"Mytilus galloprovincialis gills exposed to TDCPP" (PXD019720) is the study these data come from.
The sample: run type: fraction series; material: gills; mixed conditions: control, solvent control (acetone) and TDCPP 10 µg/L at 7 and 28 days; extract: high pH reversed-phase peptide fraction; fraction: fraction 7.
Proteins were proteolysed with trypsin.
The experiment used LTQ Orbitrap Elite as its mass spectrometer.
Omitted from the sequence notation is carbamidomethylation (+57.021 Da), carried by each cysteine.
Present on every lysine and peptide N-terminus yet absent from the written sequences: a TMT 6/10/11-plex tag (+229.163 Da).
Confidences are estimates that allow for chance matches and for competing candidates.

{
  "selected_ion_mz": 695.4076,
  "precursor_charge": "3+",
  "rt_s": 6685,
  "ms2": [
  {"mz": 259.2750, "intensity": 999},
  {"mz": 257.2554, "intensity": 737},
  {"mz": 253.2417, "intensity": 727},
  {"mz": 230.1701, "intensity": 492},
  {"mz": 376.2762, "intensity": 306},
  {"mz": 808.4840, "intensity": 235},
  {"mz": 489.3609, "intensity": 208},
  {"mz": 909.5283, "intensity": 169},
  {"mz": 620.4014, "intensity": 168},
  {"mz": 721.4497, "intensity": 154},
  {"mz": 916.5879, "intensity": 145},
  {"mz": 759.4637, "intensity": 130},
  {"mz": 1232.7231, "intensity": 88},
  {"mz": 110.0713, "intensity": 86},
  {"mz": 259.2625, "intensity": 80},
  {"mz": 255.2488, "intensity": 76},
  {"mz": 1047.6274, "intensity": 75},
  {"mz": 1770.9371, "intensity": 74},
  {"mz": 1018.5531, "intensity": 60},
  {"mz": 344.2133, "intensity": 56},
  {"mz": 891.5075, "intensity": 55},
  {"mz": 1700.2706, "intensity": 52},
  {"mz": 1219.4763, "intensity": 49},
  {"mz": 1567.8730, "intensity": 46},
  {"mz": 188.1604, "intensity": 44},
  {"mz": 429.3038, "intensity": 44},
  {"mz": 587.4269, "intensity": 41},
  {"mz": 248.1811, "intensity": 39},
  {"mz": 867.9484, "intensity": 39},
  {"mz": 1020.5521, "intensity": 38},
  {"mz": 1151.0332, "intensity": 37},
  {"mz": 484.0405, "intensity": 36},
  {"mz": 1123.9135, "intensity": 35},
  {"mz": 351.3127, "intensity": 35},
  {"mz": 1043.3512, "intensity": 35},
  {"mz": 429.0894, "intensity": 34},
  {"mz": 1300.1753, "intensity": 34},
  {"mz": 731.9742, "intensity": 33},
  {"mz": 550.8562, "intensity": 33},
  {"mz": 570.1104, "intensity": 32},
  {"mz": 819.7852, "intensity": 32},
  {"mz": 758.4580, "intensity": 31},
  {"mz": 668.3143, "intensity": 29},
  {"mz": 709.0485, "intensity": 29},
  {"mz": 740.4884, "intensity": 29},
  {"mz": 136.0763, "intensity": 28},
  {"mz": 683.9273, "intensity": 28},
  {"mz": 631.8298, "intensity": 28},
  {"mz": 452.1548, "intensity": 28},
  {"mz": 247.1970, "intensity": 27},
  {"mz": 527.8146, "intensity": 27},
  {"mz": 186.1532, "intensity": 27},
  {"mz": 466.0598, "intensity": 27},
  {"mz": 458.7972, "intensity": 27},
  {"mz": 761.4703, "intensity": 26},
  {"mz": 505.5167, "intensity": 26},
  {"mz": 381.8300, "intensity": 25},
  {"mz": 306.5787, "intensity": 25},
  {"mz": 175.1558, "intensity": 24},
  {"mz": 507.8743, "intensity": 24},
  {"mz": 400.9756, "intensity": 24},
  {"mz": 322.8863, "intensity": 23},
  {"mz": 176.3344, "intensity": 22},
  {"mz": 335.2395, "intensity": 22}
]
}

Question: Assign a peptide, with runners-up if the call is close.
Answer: KLTDMQTSTMIK
Estimated probability: 0.99

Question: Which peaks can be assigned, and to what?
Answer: 376.2762 [y1] | 489.3609 [y2] | 620.4014 [y3] | 721.4497 [y4] | 808.4840 [y5] | 909.5283 [y6] | 587.4269 [b1] | 916.5879 [b4] | 458.7972 [b4++] | 1047.6274 [b5] | 1020.5521 [y7-NH3] | 230.1701 [whole tag]